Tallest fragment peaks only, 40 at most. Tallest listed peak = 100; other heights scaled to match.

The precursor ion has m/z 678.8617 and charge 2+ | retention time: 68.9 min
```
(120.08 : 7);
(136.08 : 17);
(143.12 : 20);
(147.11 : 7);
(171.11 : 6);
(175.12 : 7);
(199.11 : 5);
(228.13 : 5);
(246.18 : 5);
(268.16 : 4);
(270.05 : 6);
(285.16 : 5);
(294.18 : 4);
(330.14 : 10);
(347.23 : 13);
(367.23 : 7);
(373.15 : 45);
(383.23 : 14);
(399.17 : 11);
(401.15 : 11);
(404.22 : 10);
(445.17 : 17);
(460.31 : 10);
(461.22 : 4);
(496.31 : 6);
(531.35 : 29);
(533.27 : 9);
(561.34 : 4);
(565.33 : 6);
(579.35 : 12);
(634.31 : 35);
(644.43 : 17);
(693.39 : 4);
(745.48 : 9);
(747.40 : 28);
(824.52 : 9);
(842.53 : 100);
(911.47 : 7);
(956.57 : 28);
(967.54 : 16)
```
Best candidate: C(pyrocam)SGINPTIALTVK
Conf.: more likely than not, 70%
Alternatives: something unlisted [less likely, 30%]
Precursor neutral mass: 1355.709 Da
Assigned peaks:
147.11 → y1
246.18 → y2
347.23 → y3
460.31 → y4
531.35 → y5
644.43 → y6
745.48 → y7
842.53 → y8
956.57 → y9
401.15 → b4
824.52 → y8-H2O
270.05 → b3-H2O
373.15 → a4
143.12 → GI-CO internal
171.11 → GI internal
199.11 → PT internal
228.13 → IN internal
285.16 → GIN internal
383.23 → PTIA internal
496.31 → PTIAL internal

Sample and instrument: Organism of origin: Schistosoma mansoni. The sample: material: esophageal fragment of adult worm; time: adult, 45 days after mouse infection. Peptides were produced with trypsin as the protease. Instrument for these spectra: Q Exactive HF.